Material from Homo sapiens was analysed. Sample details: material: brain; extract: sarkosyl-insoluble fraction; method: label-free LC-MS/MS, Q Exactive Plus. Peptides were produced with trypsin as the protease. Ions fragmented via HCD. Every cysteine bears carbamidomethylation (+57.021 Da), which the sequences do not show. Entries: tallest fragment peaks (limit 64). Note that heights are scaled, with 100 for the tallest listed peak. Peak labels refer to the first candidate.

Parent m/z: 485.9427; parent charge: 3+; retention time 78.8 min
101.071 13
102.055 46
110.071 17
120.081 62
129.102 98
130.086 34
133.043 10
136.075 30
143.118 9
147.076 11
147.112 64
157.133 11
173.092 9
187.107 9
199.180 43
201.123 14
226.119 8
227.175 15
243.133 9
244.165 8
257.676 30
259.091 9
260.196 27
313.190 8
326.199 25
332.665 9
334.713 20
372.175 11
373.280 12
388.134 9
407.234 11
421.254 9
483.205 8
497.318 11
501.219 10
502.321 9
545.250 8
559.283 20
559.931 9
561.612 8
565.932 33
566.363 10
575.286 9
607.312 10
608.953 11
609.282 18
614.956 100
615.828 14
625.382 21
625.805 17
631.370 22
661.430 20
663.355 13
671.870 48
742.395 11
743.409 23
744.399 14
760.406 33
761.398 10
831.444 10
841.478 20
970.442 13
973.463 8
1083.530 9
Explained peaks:
* 147.112 = y1
* 260.196 = y2
* 373.280 = y3
* 502.321 = y4
* 631.370 = y5
* 760.406 = y6
* 831.444 = y7
* 671.870 = y11 2+
* 227.175 = b2
* 497.318 = b4
* 625.382 = b5
* 313.190 = b5 2+
* 129.102 = y1-H2O
* 130.086 = y1-NH3
* 742.395 = y6-H2O
* 663.355 = y11-NH3 2+
* 199.180 = a2
* 372.175 = int EEL
* 388.134 = int EEE
* 501.219 = int EEEL
* 101.071 = imm(Q)
* 102.055 = imm(E)
Sequences that fit: {"LLRNQAEEELIK": "confident, 99%"}
Modified residues: none
Elemental formula: C63H110N18O21
Theoretical neutral mass: 1454.8093 Da
Error: -2.1 ppm
Bond coverage: 10 of 11
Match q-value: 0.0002
From protein: Myc box-dependent-interacting protein 1 (BIN1, O00499)
Residues: 200-211
Taxon: Homo sapiens
Cleavage: one end was not made by the enzyme
Stretches of unproven order: R3-N4